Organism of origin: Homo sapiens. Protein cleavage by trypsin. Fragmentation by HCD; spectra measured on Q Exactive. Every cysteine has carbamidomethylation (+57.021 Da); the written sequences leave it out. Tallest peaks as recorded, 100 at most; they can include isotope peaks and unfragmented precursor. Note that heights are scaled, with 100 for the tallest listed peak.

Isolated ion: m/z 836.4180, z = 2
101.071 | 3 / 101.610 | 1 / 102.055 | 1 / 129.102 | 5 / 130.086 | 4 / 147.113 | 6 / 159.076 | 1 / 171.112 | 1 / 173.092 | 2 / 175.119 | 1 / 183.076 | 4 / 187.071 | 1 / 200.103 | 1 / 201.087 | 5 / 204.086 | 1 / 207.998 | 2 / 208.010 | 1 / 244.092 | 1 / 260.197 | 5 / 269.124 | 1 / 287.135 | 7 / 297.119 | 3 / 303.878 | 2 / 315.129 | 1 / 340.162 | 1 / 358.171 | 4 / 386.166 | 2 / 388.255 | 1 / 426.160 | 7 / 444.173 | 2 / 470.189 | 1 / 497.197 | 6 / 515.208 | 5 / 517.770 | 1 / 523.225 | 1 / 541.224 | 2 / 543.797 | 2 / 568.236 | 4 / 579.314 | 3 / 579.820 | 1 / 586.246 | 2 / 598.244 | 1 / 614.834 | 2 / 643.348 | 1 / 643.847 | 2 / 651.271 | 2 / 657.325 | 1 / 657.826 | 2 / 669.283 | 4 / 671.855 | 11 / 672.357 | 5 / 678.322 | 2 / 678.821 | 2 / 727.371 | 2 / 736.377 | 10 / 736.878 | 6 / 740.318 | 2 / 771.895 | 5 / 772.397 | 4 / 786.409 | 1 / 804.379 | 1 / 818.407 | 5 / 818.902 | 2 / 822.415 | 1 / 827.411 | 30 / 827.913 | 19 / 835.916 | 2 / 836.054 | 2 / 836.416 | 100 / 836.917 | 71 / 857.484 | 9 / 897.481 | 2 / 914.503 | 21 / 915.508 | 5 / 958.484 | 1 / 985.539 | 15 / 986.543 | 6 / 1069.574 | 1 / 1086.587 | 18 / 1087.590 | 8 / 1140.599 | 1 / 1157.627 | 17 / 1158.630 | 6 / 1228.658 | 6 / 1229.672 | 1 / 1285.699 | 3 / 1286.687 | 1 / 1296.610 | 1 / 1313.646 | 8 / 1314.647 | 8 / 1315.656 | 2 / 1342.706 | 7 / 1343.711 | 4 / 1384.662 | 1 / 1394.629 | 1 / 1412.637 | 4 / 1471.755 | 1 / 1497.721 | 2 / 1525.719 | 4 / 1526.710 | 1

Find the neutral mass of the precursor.
1670.821 Da, where the mass equals 2 times (m/z − 1.00728).

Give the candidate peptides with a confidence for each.
* EAEGGAATAGPSREQLK | 0.99

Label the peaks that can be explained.
y1 147.11
y2 260.20
y3 388.26
y7 857.48
y8 914.50
y9 985.54
y10 1086.59
y10^2 543.80
y11 1157.63
y11^2 579.31
y12 1228.66
y12^2 614.83
y13^2 643.35
y14 1342.71
y14^2 671.86
y15 1471.76
y15^2 736.38
y16^2 771.90
b2 201.09
b5 444.17
b6 515.21
b7 586.25
b15 1412.64
b16 1525.72
y1-H2O 129.10
y1-NH3 130.09
y8-NH3 897.48
y11-NH3 1140.60
y15-H2O^2 727.37
b2-H2O 183.08
b5-H2O 426.16
b6-H2O 497.20
b7-H2O 568.24
b8-H2O 669.28
b9-H2O 740.32
b15-H2O 1394.63
a1 102.06
a2 173.09
a16 1497.72
parent-H2O^2 827.41
parent^2 836.42
int EG-CO 159.08
int EG 187.07
int GAA 200.10
int EGG 244.09
int AEGG 315.13
imm Q 101.07
y11^2 iso1 579.82
y13^2 iso1 643.85
y14^2 iso1 672.36
y15^2 iso1 736.88
y16^2 iso1 772.40
parent-H2O^2 iso1 827.91
parent^2 iso1 836.92
y8 iso1 915.51
y9 iso1 986.54
y10 iso1 1087.59
y11 iso1 1158.63
y14 iso1 1343.71
b16 iso1 1526.71